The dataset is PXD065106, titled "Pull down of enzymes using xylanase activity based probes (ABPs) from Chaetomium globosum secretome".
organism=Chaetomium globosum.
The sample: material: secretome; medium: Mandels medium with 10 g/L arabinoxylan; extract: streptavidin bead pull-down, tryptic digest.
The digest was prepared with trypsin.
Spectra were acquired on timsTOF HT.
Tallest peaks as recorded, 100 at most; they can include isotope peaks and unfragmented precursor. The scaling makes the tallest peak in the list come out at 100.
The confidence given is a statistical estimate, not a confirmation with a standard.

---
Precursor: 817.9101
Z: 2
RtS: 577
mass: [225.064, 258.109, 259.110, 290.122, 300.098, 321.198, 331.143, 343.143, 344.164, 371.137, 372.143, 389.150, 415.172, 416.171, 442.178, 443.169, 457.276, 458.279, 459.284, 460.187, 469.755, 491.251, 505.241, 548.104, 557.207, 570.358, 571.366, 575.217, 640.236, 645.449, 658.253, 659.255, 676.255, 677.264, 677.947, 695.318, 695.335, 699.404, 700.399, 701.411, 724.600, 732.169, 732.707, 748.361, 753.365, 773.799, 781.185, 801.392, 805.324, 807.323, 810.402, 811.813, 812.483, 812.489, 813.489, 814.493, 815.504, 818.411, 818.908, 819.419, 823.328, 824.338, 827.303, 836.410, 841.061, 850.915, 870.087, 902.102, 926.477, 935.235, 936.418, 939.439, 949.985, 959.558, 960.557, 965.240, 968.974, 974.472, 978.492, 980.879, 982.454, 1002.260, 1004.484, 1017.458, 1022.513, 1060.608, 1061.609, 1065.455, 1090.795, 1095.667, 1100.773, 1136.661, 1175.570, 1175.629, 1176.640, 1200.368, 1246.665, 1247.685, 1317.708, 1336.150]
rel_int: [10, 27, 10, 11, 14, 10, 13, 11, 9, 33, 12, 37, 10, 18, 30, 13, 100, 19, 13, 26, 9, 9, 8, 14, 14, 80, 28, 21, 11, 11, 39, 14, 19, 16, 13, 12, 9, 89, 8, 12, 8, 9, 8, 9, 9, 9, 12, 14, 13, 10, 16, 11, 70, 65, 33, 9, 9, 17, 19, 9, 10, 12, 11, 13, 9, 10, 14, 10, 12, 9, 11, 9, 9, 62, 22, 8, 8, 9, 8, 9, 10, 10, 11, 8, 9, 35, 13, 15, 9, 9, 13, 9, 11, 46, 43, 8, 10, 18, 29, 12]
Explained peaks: 457.28 (y5), 570.36 (y6 +L), 699.40 (y7 +E), 812.49 (y8 +L), 959.56 (y9 +F), 1060.61 (y10 +T), 1175.63 (y11 +D), 1246.67 (y12 +A), 1317.71 (y13 +A), 389.15 (b4), 460.19 (b5 +A), 575.22 (b6 +D), 676.26 (b7 +T), 823.33 (b8 +F), 936.42 (b9 +L), 1065.46 (b10 +E), 300.10 (b3-H2O), 371.14 (b4-H2O), 442.18 (b5-H2O), 557.21 (b6-H2O), 658.25 (b7-H2O), 805.32 (b8-H2O), 290.12 (a3), 258.11 (int. AAD), 331.14 (int. GMAA), 491.25 (int. TFLE), 259.11 (int. AAD M+1), 372.14 (b4-H2O M+1), 458.28 (y5 M+1), 571.37 (y6 M+1), 659.26 (b7-H2O M+1), 677.26 (b7 M+1), 813.49 (y8 M+1), 814.49 (y8 M+2), 960.56 (y9 M+1), 1061.61 (y10 M+1), 1176.64 (y11 M+1)
Likeliest peptide: EGMAADTFLELPGGVK [99%]
Elemental formula: C72H115N17O24S
Monoisotopic mass: 1633.8022 Da
Share of listed intensity explained: 59%